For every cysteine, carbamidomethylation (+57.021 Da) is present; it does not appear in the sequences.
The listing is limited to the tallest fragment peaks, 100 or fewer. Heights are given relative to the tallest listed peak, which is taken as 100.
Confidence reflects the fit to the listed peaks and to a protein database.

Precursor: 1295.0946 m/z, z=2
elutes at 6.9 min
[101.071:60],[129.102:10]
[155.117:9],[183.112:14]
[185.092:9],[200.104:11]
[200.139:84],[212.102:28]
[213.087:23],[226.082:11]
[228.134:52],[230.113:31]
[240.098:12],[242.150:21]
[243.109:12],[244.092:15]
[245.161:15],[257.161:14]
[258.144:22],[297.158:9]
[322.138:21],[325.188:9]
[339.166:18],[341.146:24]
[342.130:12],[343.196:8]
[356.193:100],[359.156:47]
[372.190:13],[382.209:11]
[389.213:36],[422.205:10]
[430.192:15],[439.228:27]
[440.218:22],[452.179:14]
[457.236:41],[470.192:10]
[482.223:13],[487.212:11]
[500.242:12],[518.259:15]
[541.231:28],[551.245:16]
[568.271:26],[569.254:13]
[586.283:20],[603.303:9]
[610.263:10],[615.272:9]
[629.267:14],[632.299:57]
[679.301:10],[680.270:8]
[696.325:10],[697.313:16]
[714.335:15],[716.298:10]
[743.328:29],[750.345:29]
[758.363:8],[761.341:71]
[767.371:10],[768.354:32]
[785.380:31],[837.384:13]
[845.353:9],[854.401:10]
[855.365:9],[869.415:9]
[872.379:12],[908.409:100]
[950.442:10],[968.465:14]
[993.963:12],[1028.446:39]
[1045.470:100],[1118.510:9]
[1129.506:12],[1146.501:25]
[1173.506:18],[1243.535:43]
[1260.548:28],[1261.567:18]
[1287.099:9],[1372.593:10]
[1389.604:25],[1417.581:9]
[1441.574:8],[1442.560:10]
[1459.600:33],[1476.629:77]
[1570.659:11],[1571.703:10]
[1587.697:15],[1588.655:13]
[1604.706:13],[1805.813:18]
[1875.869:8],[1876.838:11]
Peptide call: NLQTEQASLQSENTHFENENQK - almost certain
Chemical formula: C106H165N33O43
Calculated mass: 2588.1739 Da
Precursor mass error: +0.3 ppm
Intensity explained: 75%
Backbone bonds with an ion: 17 of 21
Measured neutral mass: 2588.175 Da
Stretches of unproven order: N1-L2, S8-L9, N20-K22
What each peak is: y3 at 389.213, y4 at 518.259, y5 at 632.299, y6 at 761.341, y7 at 908.409, y8 at 1045.470, y9 at 1146.501, y10 at 1260.548, y11 at 1389.604, y12 at 1476.629, y13 at 1604.706, y16 at 1875.869, b2 at 228.134, b3 at 356.193, b4 at 457.236, b5 at 586.283, b6 at 714.335, b7 at 785.380, y1-H2O at 129.102, y2-H2O at 257.161, y2-NH3 at 258.144, y3-NH3 at 372.190, y4-H2O at 500.242, y5-NH3 at 615.272, y6-H2O at 743.328, y8-NH3 at 1028.446, y9-NH3 at 1129.506, y10-NH3 at 1243.535, y11-NH3 at 1372.593, y12-NH3 at 1459.600, b3-NH3 at 339.166, b4-H2O at 439.228, b4-NH3 at 440.218, b5-H2O at 568.271, b5-NH3 at 569.254, b6-H2O at 696.325, b6-NH3 at 697.313, b7-H2O at 767.371, b7-NH3 at 768.354, b8-H2O at 854.401, b9-NH3 at 968.465, a2 at 200.139, int. QA at 200.104, int. QT-H2O at 212.102, int. EN-H2O at 226.082, int. QT at 230.113, int. LQ at 242.150, int. NQ at 243.109, int. EN at 244.092, int. LQT-H2O at 325.188, int. QTE-H2O at 341.146, int. LQT at 343.196, int. QTE at 359.156, int. TEQA at 430.192, int. QTEQ at 487.212, imm Q at 101.071

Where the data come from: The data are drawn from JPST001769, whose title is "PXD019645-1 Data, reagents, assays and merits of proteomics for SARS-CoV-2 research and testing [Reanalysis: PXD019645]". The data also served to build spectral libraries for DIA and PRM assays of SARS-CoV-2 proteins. The enzyme used for digestion was trypsin. Spectrometer: Orbitrap Fusion Lumos.